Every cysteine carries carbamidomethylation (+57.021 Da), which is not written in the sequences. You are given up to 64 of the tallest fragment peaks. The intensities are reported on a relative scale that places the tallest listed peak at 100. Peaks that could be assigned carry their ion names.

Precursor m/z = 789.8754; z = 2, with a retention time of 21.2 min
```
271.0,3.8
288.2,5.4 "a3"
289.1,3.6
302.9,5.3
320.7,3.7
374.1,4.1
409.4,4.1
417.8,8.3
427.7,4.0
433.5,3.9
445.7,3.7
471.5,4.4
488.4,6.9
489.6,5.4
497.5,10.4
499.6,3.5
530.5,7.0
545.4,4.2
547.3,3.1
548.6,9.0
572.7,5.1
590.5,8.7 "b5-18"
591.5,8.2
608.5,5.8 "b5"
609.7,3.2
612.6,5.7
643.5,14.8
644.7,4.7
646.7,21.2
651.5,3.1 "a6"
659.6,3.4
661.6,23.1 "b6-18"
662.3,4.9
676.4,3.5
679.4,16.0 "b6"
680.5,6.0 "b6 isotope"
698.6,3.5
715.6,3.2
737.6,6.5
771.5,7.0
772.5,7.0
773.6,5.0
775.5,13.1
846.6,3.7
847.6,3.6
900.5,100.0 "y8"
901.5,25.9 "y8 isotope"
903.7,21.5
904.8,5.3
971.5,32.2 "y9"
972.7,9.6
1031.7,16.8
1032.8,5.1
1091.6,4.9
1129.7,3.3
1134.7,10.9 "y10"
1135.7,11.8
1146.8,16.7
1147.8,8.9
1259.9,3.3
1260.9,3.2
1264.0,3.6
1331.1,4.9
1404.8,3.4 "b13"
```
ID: TTLEYAPDQADQAR
How sure: highly likely
Modifications: none | Molecular formula: C66H103N19O26 | Calculated monoisotopic mass: 1577.7322 Da | Precursor error: +2.6 ppm | Share of listed intensity explained: 41% | Bonds covered: 4 of 13 | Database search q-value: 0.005 | Neutral mass: 1577.736 Da

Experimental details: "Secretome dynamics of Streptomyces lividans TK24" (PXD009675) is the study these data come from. The sample was taken from Streptomyces lividans TK24. Protease for the digest: trypsin. How were the ions fragmented? By CID. The fragment scans are low resolution (about ±0.5 m/z).